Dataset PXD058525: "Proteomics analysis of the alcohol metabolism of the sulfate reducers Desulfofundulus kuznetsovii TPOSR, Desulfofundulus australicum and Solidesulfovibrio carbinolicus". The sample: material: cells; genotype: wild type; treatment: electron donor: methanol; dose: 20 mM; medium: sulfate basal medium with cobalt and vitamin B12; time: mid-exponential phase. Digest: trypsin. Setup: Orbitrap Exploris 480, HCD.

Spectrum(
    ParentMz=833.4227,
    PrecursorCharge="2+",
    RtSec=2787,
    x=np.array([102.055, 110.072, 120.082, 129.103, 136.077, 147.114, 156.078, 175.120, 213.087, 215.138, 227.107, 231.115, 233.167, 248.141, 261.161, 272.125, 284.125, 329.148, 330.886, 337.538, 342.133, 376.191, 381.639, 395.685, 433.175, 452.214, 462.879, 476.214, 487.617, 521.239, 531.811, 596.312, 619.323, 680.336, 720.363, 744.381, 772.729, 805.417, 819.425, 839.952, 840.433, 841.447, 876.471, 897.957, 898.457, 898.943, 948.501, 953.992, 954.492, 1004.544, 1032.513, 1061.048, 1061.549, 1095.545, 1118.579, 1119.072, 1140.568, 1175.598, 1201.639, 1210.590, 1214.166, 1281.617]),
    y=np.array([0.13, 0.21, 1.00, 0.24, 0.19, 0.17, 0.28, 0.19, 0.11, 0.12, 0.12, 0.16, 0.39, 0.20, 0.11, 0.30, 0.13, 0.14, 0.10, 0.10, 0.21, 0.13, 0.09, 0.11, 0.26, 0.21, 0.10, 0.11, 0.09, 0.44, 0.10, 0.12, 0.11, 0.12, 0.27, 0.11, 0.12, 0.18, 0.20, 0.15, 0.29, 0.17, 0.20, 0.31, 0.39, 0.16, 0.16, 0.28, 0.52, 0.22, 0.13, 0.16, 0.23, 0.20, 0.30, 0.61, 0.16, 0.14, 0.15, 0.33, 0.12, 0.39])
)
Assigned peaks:
175.120,y1 +R
619.323,y5
720.363,y6 +T
819.425,y7 +V
948.501,y8 +E
1095.545,y9 +F
1210.590,y10 +D
1281.617,y11 +A
272.125,b3 +DGV
433.175,internal TEAM
102.055,Imm-E
120.082,Imm-F
Proposed peptide: DGVIADFEVTEAMLR (prob. 0.90)
Formula: C72H116N18O25S | Theoretical neutral mass: 1664.8080 Da | Error: +13.7 ppm | Intensity explained: 27% | Cleavages seen: 9 of 14 | Order taken from the database: D1-V3, E11-L14